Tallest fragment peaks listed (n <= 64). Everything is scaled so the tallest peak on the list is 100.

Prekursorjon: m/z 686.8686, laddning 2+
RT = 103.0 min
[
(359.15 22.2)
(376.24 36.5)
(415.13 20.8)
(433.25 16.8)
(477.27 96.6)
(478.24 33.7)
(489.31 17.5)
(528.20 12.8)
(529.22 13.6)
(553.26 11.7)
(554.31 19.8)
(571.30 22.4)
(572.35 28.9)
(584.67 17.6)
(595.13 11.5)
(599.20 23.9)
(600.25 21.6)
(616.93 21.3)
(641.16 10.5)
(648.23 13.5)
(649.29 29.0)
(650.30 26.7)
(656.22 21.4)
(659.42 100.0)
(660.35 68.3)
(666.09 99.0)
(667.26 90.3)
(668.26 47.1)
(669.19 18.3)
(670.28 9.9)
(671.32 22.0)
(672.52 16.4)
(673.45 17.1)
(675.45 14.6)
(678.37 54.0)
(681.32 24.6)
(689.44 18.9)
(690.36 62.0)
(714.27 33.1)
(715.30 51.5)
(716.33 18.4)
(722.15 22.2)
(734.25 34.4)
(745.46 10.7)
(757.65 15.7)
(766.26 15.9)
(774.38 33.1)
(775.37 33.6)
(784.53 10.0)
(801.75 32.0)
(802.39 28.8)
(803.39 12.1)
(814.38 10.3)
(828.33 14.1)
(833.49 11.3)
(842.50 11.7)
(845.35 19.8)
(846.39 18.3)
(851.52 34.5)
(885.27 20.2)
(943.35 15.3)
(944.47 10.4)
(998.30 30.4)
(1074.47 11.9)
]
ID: IWDLADPEGK[TMT6plex]
How sure: very high, 99%
Molecular formula: C60[13C]4H98N13[15N]O19 | Monoisotopic mass: 1371.7237 Da | Explained intensity: 18% | Bond coverage: 6 of 9 | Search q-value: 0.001 | Source protein: Epidermal growth factor receptor substrate 15-like 1 (EPS15L1, Q9UBC2) | Order taken from the database: I1-D3, P7-E8
Peak assignments: 376.24 = y1 | 415.13 = b3 | 433.25 = y2 | 528.20 = b4 | 571.30 = a5 | 599.20 = b5 | 659.42 = y4 | 714.27 = b6 | 774.38 = y5 | 845.35 = y6

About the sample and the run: The biological material was derived from Homo sapiens. Proteins were proteolysed with trypsin. These are CID spectra acquired on Orbitrap Fusion. The fragment scans are low resolution (about ±0.5 m/z).